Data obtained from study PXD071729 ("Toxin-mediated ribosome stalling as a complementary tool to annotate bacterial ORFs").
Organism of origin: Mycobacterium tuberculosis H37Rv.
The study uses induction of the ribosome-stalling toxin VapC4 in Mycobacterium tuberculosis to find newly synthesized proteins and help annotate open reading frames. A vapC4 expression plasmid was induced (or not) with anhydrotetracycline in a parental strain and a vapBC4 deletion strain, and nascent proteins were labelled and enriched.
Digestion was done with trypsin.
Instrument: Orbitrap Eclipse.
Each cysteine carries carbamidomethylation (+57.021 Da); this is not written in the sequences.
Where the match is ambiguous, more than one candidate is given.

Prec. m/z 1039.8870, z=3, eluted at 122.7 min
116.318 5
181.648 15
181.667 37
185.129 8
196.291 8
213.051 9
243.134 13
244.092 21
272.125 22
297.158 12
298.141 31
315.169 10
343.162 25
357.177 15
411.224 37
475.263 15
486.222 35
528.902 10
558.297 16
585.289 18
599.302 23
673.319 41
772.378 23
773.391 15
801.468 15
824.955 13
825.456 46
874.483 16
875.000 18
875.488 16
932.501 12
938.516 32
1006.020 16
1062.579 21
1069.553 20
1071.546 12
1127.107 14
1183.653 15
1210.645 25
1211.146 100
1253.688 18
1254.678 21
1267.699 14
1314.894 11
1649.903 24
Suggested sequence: VDGAIELPAELFDVPANIALMHQVVTAQR [probable, 90%]
Formula: C139H225N37O42S | Calculated mass: 3116.6329 Da | Error: +2.0 ppm | Intensity explained: 41% | Protein's organism: Mycobacterium tuberculosis | Neutral mass: 3116.639 Da
Peak labels:
475.263  y4
801.468  y7
938.516  y8
1069.553  y9
1253.688  y11
824.955  y15++
874.483  y16++
1210.645  y22++
272.125  b3
343.162  b4
585.289  b6
315.169  a4
244.092  internal DGA
298.141  internal PAE
357.177  internal DGAI
411.224  internal ELPA
558.297  internal PAELF
673.319  internal PAELFD